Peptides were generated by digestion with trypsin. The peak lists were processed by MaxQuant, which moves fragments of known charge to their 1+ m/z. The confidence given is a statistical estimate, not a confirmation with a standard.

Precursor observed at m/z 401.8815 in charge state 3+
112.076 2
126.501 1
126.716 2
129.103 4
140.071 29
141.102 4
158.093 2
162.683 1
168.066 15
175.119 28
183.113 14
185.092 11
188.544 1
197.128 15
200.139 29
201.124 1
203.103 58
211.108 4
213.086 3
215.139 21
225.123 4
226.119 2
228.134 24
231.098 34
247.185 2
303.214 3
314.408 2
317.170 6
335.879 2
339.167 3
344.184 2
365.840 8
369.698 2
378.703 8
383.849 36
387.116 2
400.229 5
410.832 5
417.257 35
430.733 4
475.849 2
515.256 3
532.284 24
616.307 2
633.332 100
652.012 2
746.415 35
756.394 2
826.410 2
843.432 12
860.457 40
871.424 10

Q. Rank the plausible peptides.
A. TEINITDNKR
Confidence in the match: 0.99

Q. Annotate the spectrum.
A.
175.12,y1+
303.21,y2+
417.26,y3+
532.28,y4+
633.33,y5+
317.17,y5++
746.42,y6+
860.46,y7+
430.73,y7++
231.10,b2+
344.18,b3+
158.09,y1-NH3+
400.23,y3-NH3+
616.31,y5-NH3+
843.43,y7-NH3+
213.09,b2-H2O+
203.10,a2+
197.13,int. IT-H2O
200.14,int. IN-CO
215.14,int. IT
228.13,int. IN